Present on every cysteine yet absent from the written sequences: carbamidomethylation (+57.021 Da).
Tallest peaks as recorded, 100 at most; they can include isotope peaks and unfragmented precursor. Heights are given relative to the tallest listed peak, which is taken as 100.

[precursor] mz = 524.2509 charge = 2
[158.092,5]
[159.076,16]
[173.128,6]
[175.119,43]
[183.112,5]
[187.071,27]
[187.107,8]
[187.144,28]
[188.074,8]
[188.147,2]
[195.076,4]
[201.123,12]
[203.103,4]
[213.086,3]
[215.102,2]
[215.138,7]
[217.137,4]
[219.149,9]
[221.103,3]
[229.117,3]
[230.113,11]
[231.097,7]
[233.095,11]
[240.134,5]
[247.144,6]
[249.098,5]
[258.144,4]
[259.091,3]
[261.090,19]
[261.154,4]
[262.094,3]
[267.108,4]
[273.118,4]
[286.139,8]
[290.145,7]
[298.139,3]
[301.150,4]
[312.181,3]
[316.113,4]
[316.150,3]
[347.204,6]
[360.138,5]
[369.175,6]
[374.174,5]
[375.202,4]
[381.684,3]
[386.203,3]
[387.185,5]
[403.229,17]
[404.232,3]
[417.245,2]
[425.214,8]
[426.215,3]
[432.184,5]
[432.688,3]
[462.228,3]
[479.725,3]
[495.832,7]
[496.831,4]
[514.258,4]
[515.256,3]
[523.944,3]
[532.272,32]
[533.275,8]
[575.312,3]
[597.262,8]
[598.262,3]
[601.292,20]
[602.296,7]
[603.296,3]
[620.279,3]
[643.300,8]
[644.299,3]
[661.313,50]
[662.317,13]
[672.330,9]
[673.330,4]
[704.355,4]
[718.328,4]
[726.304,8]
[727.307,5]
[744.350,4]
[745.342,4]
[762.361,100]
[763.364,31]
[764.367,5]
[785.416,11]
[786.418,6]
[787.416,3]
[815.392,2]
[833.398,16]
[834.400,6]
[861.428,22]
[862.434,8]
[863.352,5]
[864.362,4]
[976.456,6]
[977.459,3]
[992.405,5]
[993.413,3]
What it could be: {"ADVTEELDR": "high"}
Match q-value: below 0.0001 | Protein: YicC family protein (SPO1944, Q5LS26) | Residues: 221-229 | Observed mass: 1046.487 Da | Order not fixed by the main ion series: none
Fragment ions: y1 at 175.12, y2 at 290.15, y3 at 403.23, y4 at 532.27, y5 at 661.31, y6 at 762.36, y6^2+ at 381.68, y7 at 861.43, y8 at 976.46, b2 at 187.07, b3 at 286.14, b4 at 387.19, y1-17 at 158.09, y2-17 at 273.12, y3-17 at 386.20, y4-18 at 514.26, y5-18 at 643.30, y6-18 at 744.35, y6-17 at 745.34, y8-18^2+ at 479.73, b4-18 at 369.18, a2 at 159.08, a3 at 258.14, internal-VT-28 at 173.13, internal-VT-18 at 183.11, internal-DV-28 at 187.11, internal-VT at 201.12, internal-TE-28 at 203.10, internal-TE-18 at 213.09, internal-DV at 215.10, internal-LD at 229.12, internal-TE at 231.10, internal-EE at 259.09, internal-DVT-18 at 298.14, internal-DVT at 316.15, internal-TEE at 360.14, b2 isotope at 188.07, y3 isotope at 404.23, y4 isotope at 533.28, y5-18 isotope at 644.30, y5 isotope at 662.32, y6 isotope at 763.36, y6 2nd isotope at 764.37, y7 isotope at 862.43, y8 isotope at 977.46
Likely interfering peptide: MELAPEAER [z=2] - b2 at 261.09, b3 at 374.17, y5 at 601.29, y6 at 672.33, y7 at 785.42

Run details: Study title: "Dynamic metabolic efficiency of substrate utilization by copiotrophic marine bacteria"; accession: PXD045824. Species listed for the study: Alteromonas macleodii and Ruegeria pomeroyi DSS-3. The sample: strain: DSS-3; material: cells; medium: acetate. The enzyme used for digestion was trypsin. Data were collected on Orbitrap Fusion.